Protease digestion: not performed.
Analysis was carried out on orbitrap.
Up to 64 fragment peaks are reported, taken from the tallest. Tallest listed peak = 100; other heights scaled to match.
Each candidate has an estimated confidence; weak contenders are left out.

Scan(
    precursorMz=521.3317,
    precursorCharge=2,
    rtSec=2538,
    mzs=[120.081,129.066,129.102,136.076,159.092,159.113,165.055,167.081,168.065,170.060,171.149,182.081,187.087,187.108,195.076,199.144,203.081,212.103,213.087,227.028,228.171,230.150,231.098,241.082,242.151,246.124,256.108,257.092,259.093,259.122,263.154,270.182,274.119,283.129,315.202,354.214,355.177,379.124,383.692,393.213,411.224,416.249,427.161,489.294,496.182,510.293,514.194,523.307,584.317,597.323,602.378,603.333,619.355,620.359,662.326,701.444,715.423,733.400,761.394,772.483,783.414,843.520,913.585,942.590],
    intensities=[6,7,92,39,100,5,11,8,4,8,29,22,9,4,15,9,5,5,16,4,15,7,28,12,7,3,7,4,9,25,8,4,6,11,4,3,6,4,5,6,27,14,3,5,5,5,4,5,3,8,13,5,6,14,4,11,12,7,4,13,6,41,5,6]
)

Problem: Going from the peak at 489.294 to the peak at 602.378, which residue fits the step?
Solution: Gap: 113.084 | Match: leucine or isoleucine (L/I) | Residue mass: 113.084

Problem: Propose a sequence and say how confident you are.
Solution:
1) VVAAVIWRK (confidence 0.99)

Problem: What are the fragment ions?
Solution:
y3: 489.294
y4: 602.378
y5: 701.444
y6: 772.483
y7: 843.520
y8: 942.590
b2: 199.144
b3: 270.182
y1-H2O: 129.102
a2: 171.149
internal VAA: 242.151
immonium W: 159.092